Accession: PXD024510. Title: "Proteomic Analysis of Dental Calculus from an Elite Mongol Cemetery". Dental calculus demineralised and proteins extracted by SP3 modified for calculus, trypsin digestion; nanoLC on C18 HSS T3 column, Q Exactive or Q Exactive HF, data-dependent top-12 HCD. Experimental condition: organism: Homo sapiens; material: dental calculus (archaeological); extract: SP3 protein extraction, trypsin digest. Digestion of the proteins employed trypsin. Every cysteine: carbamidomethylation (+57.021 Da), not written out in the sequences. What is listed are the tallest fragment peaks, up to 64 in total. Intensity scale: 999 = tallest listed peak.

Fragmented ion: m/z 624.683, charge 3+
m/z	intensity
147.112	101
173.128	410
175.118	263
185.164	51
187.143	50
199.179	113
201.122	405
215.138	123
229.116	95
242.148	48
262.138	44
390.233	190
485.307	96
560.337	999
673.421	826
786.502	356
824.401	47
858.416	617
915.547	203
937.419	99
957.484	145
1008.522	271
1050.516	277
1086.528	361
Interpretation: GSLKVN[Deamidated]EEVEIIGIKDK - 95%
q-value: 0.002
Measured neutral mass: 1871.027 Da
Residues whose order the peaks leave open: G1-V5, N6-E8, G13-I14
Identified fragments: y1 (147.11), y2 (262.14), y3 (390.23), y5 (560.34), y6 (673.42), y7 (786.50), y8 (915.55), b5 (485.31), b8 (858.42), b9 (957.48), b10 (1086.53), internal SL-CO (173.13), internal SL (201.12), internal EV (229.12)